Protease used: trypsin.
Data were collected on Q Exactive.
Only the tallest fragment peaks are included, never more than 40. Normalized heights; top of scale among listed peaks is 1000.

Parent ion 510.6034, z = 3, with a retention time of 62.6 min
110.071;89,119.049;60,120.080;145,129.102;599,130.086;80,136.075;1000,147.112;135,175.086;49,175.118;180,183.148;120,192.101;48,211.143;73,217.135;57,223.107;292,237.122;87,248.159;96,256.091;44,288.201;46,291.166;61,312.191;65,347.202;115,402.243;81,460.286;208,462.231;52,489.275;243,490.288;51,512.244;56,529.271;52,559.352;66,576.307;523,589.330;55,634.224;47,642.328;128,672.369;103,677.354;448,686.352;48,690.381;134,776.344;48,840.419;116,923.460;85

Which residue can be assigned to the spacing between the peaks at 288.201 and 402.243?
The gap amounts to 114.042; the matching residue is asparagine (N) at residue mass 114.043.

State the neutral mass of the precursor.
Applying (m/z − 1.00728) × 3 yields 1528.788 Da.

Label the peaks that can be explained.
m/z 175.12: y1
m/z 288.20: y2
m/z 402.24: y3
m/z 489.28: y4
m/z 576.31: y5
m/z 677.35: y6
m/z 840.42: y7
m/z 589.33: b5
m/z 690.38: b6
m/z 923.46: y8-18
m/z 462.23: y8-18(2+)
m/z 672.37: b6-18
m/z 223.11: a2
m/z 183.15: int PI-28
m/z 211.14: int PI
m/z 312.19: int PIT
m/z 136.08: immonium Y

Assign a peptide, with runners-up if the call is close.
SYKPITYTSSNLR (confidence 99%)